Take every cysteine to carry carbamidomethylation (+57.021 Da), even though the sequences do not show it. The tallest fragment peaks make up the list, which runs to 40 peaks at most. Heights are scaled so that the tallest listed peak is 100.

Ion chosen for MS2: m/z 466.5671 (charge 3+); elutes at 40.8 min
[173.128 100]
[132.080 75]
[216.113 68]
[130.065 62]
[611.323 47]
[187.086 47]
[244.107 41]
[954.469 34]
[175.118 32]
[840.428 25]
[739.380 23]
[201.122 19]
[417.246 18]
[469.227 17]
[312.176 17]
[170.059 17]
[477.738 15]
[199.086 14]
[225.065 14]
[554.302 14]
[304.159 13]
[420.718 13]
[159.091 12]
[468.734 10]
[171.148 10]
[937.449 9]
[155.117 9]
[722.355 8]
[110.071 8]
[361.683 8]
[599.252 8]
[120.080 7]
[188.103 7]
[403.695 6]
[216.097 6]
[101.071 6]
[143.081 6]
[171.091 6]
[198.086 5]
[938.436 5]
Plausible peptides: {"GWSINTQGHLER": "99%"}
PTMs: none
Formula: C60H92N20O19
Monoisotopic mass: 1396.6848 Da
Protein match: Putative pterin-4-alpha-carbinolamine dehydratase (NITMOv2_0037, A0A0K2G692)
Position in protein: 33-44
Identified fragments: y1 175.12 | y2 304.16 | y3 417.25 | y4 554.30 | y5 611.32 | y6 739.38 | y7 840.43 | y7²⁺ 420.72 | y8 954.47 | y8²⁺ 477.74 | b2 244.11 | y6-NH3 722.36 | y6-NH3²⁺ 361.68 | y8-NH3 937.45 | y8-H2O²⁺ 468.73 | y8-NH3²⁺ 469.23 | a2 216.11 | int SI-CO 173.13 | int NT-CO 188.10 | int NT-H2O 198.09 | int SI 201.12 | int NT 216.10 | immonium Q 101.07 | immonium H 110.07 | immonium W 159.09

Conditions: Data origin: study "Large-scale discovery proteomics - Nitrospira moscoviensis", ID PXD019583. Origin (species): Nitrospira moscoviensis. Protease for the digest: trypsin. Instrument = Q Exactive.